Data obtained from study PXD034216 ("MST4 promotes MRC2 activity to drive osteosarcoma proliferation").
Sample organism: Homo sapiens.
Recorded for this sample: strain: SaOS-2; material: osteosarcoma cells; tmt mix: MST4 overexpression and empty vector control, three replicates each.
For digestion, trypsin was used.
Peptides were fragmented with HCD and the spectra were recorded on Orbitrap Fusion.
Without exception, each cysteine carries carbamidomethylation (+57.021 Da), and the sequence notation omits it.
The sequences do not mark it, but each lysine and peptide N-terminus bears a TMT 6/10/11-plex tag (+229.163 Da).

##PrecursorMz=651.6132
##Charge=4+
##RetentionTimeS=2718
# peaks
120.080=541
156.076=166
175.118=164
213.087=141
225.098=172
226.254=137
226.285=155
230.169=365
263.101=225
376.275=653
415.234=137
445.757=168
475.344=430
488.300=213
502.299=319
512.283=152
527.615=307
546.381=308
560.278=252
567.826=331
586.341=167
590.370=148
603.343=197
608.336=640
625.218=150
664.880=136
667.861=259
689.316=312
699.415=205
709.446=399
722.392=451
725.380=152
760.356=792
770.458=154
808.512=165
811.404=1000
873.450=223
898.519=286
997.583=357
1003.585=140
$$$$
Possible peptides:
- RFTAQGLPDLN[+0.9840]HSQVYAVK, high, 98%
Formula: C112[13C]8H189N29[15N]2O33; Calculated mass: 2602.4273 Da; Error: -1.4 ppm; Explained intensity: 43%; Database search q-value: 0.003; Measured neutral mass: 2602.424 Da; Stretches of unproven order: R1-G6, P8-D9, S13-Q14
Fragment assignments:
- 376.275: y1
- 475.344: y2
- 546.381: y3
- 709.446: y4
- 808.512: y5
- 445.757: b6^2
- 1003.585: b7
- 502.299: b7^2
- 608.336: b9^2
- 664.880: b10^2
- 722.392: b11^2
- 527.615: b12^3
- 120.080: Imm-F
- 230.169: intact tag